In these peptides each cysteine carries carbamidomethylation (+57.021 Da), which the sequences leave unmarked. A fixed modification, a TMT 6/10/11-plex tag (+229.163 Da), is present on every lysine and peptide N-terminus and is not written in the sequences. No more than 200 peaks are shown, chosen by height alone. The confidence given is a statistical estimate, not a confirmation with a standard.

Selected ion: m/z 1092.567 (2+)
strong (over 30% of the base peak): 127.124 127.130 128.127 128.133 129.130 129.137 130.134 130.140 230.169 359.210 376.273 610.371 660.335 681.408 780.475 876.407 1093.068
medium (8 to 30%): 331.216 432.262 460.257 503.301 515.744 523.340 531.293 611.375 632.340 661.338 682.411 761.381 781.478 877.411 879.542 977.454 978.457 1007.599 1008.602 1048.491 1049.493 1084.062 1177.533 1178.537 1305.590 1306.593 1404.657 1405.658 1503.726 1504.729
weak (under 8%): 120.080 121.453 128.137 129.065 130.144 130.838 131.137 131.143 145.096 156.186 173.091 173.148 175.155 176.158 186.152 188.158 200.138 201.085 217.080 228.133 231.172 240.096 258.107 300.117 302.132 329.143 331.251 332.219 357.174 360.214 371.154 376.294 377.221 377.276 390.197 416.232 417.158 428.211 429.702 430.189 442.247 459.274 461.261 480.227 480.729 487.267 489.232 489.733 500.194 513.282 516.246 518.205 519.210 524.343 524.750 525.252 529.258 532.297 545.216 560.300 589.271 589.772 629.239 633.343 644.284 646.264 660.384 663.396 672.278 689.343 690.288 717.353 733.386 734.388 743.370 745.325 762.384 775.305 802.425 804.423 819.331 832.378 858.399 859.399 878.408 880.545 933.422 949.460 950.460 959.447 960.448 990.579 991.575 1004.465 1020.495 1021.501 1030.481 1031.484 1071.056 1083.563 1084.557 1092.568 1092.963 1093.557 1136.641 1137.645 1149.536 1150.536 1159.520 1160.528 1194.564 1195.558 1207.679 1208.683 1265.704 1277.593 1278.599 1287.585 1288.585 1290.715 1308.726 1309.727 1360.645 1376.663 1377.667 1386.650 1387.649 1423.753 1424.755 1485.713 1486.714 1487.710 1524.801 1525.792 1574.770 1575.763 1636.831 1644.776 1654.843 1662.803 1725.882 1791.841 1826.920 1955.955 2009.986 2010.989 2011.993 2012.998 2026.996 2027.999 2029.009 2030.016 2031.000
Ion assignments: 376.273 (y1); 523.340 (y2); 610.371 (y3); 681.408 (y4); 780.475 (y5); 879.542 (y6); 1007.599 (y7); 1136.641 (y8); 1207.679 (y9); 1308.726 (y10); 1423.753 (y11); 1524.801 (y12); 359.210 (b1); 460.257 (b2); 531.293 (b3); 660.335 (b4); 761.381 (b5); 876.407 (b6); 977.454 (b7); 1048.491 (b8); 1177.533 (b9); 1305.590 (b10); 1404.657 (b11); 1503.726 (b12); 1574.770 (b13); 663.396 (y4-H2O); 990.579 (y7-NH3); 1290.715 (y10-H2O); 442.247 (b2-H2O); 513.282 (b3-H2O); 743.370 (b5-H2O); 858.399 (b6-H2O); 959.447 (b7-H2O); 1030.481 (b8-H2O); 1159.520 (b9-H2O); 1287.585 (b10-H2O); 1386.650 (b11-H2O); 1485.713 (b12-H2O); 1644.776 (b14-NH3); 1791.841 (b15-NH3); 331.216 (a1); 432.262 (a2); 503.301 (a3); 632.340 (a4); 733.386 (a5); 949.460 (a7); 1020.495 (a8); 1149.536 (a9); 1277.593 (a10); 1376.663 (a11); 1083.563 (precursor-H2O 2+); 1084.062 (precursor-NH3 2+); 1092.568 (precursor 2+); 145.096 (TA-CO internal); 173.091 (TA internal); 200.138 (QV-CO internal); 201.085 (AE internal); 217.080 (TD internal); 228.133 (QV internal); 240.096 (EQ-H2O internal); 258.107 (EQ internal); 302.132 (TAE internal); 329.143 (AEQ internal); 357.174 (EQV internal); 417.158 (AETD internal); 428.211 (AEQV internal); 430.189 (TAEQ internal); 120.080 (F immonium); 230.169 (tag ion); 127.124 (reporter ion); 127.130 (reporter ion); 128.127 (reporter ion); 128.133 (reporter ion); 128.137 (reporter ion); 129.130 (reporter ion); 129.137 (reporter ion); 130.134 (reporter ion); 130.140 (reporter ion); 130.144 (reporter ion); 131.137 (reporter ion); 131.143 (reporter ion); 231.172 (tag ion 13C); 332.219 (a1 13C); 360.214 (b1 13C); 377.276 (y1 13C); 461.261 (b2 13C); 524.343 (y2 13C); 532.297 (b3 13C); 611.375 (y3 13C); 633.343 (a4 13C); 661.338 (b4 13C); 682.411 (y4 13C); 734.388 (a5 13C); 762.384 (b5 13C); 781.478 (y5 13C); 859.399 (b6-H2O 13C); 877.411 (b6 13C); 878.408 (b6 13C2); 880.545 (y6 13C); 950.460 (a7 13C); 960.448 (b7-H2O 13C); 978.457 (b7 13C); 991.575 (y7-NH3 13C); 1008.602 (y7 13C); 1021.501 (a8 13C); 1031.484 (b8-H2O 13C); 1049.493 (b8 13C); 1084.557 (precursor-NH3 2+ 13C); 1137.645 (y8 13C); 1150.536 (a9 13C); 1160.528 (b9-H2O 13C); 1178.537 (b9 13C); 1278.599 (a10 13C); 1288.585 (b10-H2O 13C); 1306.593 (b10 13C); 1309.727 (y10 13C); 1377.667 (a11 13C); 1387.649 (b11-H2O 13C); 1405.658 (b11 13C); 1424.755 (y11 13C); 1486.714 (b12-H2O 13C); 1487.710 (b12-H2O 13C2); 1504.729 (b12 13C); 1575.763 (b13 13C)
Candidates:
  ETAETDTAEQVVASFK [very high, 99%]
Mods: only the fixed ones | Formula: C89[13C]8H156N20[15N]2O34 | Monoisotopic mass: 2183.1363 Da | Matched intensity: 86% | Observed mass: 2183.119 Da

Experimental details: They suggest casein labelled with tandem mass tags (TMT) and measured in four runs, possibly as a method or standard test. Digest: trypsin. Fragment ions were generated by HCD.